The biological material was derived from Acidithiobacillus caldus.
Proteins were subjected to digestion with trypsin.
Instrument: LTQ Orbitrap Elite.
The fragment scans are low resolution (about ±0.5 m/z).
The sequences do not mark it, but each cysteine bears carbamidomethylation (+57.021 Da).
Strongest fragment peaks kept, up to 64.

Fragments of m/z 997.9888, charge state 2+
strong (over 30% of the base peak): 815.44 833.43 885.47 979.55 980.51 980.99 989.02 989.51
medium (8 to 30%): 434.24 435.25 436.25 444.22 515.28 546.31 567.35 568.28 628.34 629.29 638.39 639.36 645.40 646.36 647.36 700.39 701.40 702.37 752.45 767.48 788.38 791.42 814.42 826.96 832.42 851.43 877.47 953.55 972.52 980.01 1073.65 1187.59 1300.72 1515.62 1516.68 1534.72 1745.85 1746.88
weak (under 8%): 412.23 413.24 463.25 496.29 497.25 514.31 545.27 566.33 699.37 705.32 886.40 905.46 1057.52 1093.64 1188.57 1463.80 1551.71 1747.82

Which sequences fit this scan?
1. QLTHGSAINTSPSWAPDGR (confidence 0.99)

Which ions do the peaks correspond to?
444.22 (y4), 463.25 (b4-NH3), 497.25 (y5-H2O), 515.28 (y5), 701.40 (y6), 788.38 (y7), 791.42 (b8-NH3), 826.96 (y16++), 877.47 (y17++), 885.47 (y8), 886.40 (y8 isotope), 905.46 (b9-NH3), 972.52 (y9), 989.02 (precursor-H2O++), 1073.65 (y10), 1093.64 (b11-NH3), 1187.59 (y11), 1188.57 (y11 isotope), 1300.72 (y12), 1463.80 (b14-NH3), 1515.62 (y15), 1516.68 (y15 isotope), 1534.72 (b15-NH3), 1551.71 (b15), 1745.85 (b17-H2O), 1746.88 (b17-NH3), 1747.82 (b17-NH3 isotope)

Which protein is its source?
Tol-Pal system protein TolB (tolB, A0A1E7YMV8), residues 278 to 296; number of other genes with the same peptide: 1.

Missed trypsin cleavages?
Missed cleavages: none.